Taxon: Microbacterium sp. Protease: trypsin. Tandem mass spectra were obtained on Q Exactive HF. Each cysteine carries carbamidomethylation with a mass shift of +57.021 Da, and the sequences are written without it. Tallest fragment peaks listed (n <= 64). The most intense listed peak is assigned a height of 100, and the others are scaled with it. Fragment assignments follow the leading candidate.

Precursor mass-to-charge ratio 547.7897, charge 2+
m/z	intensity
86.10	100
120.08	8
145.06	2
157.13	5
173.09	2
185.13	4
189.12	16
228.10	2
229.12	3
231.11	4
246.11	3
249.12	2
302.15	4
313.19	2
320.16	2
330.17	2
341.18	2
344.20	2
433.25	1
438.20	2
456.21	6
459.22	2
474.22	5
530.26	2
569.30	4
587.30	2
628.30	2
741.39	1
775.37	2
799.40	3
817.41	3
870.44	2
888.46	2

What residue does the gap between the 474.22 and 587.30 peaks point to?
Subtraction gives 113.08, which matches the residue mass of leucine or isoleucine (L/I) (113.08).

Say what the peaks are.
189.12 [y2], 145.06 [b2], 246.11 [b3], 474.22 [b5], 587.30 [b6], 228.10 [b3-H2O], 341.18 [b4-H2O], 456.21 [b5-H2O], 569.30 [b6-H2O], 817.41 [b8-H2O], 888.46 [b9-H2O], 157.13 [internal-AI-CO], 173.09 [internal-TA], 185.13 [internal-AI], 229.12 [internal-ID], 231.11 [internal-FT-H2O], 249.12 [internal-FT], 302.15 [internal-FTA-H2O], 320.16 [internal-FTA], 330.17 [internal-TID], 86.10 [imm. L/I], 120.08 [imm. F]

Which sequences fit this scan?
SGTIDIFTAIG (almost certain)